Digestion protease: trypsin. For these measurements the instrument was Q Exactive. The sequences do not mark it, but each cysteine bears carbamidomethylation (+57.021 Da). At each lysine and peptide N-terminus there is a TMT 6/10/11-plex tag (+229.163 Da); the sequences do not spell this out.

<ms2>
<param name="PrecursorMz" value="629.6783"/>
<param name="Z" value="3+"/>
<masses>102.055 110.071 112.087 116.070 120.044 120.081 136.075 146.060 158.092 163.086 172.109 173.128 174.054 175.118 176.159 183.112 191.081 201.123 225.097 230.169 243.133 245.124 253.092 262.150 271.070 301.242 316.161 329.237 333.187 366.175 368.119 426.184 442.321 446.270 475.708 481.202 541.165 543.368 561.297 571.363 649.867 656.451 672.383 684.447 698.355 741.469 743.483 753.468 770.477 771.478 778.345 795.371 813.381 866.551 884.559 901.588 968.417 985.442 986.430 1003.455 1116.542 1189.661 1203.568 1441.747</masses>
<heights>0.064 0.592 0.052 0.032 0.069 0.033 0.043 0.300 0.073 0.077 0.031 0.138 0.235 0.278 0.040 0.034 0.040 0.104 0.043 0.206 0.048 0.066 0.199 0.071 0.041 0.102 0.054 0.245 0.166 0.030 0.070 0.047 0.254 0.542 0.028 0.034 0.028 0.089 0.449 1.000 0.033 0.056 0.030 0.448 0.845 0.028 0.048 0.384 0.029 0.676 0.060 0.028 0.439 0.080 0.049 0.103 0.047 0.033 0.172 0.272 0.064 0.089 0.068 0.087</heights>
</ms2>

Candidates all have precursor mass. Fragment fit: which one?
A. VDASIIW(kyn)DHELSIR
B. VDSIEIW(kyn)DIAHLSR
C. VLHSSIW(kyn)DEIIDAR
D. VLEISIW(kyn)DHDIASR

Which one? D, VLEISIW(kyn)DHDIASR. For the b and y ions, the match counts are 2 for A, 3 for B, 3 for C and 18 for D.

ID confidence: 0.90
Explained peaks: 102.06 immonium E, 110.07 immonium H, 112.09 immonium R-NH3, 158.09 y1-NH3, 173.13 internal IS-CO, 175.12 y1, 183.11 internal IS-H2O, 201.12 internal IS, 225.10 internal DH-CO, 230.17 tag ion, 243.13 internal LE, 245.12 y2-NH3, 253.09 internal DH, 262.15 y2, 301.24 a1, 316.16 y3-NH3, 329.24 b1, 333.19 y3, 366.18 internal HDI, 368.12 internal DHD, 442.32 b2, 446.27 y4, 481.20 internal DHDI, 543.37 a3, 561.30 y5, 571.36 b3, 656.45 a4, 684.45 b4, 698.36 y6, 743.48 a5, 753.47 b5-H2O, 771.48 b5, 795.37 y7-H2O, 813.38 y7, 866.55 b6-H2O, 884.56 b6, 985.44 y8-H2O, 986.43 y8-NH3, 1003.46 y8, 1116.54 y9, 1189.66 b8, 1203.57 y10, 1441.75 b10